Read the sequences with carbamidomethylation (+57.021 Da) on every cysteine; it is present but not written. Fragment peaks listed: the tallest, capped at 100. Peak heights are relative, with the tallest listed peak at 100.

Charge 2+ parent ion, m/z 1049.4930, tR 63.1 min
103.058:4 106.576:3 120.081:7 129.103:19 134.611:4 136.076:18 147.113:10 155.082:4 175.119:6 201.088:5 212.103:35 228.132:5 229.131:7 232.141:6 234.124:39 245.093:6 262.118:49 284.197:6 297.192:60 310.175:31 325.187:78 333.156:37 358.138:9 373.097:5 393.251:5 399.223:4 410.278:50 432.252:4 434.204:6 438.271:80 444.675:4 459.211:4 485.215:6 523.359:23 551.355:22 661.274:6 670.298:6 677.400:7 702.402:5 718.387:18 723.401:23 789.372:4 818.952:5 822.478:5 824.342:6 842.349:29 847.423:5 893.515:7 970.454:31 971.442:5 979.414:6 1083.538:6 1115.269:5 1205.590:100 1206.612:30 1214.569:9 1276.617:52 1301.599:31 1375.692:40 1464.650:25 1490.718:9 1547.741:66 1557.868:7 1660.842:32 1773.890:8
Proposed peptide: NFATSLYSMIKGDTSGDYK
Confidence: confident
Not ruled out: none in contention
Mods: none
Elemental formula: C92H140N22O32S
Calculated mass: 2096.9725 Da
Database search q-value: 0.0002
From protein: Annexin A5 (ANXA5, P08758)
Residues: 291-309
Fragment ions: y1 (147.113) | y2 (310.175) | y6 (670.298) | y8 (842.349) | y9 (970.454) | y10 (1083.538) | y11 (1214.569) | y12 (1301.599) | y13 (1464.650) | y14^2 (789.372) | b2 (262.118) | b3 (333.156) | b4 (434.204) | y1-H2O (129.103) | y8-H2O (824.342) | b2-NH3 (245.093) | a2 (234.124) | immonium F (120.081) | immonium Y (136.076)

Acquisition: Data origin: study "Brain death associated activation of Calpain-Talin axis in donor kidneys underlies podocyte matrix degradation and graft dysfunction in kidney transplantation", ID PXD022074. The sample was prepared from Homo sapiens. Experimental condition: run type: fraction series; material: kidney cortex biopsy, pooled; fraction: gel slice 17. Protease used: trypsin. The instrument in this experiment was Q Exactive HF.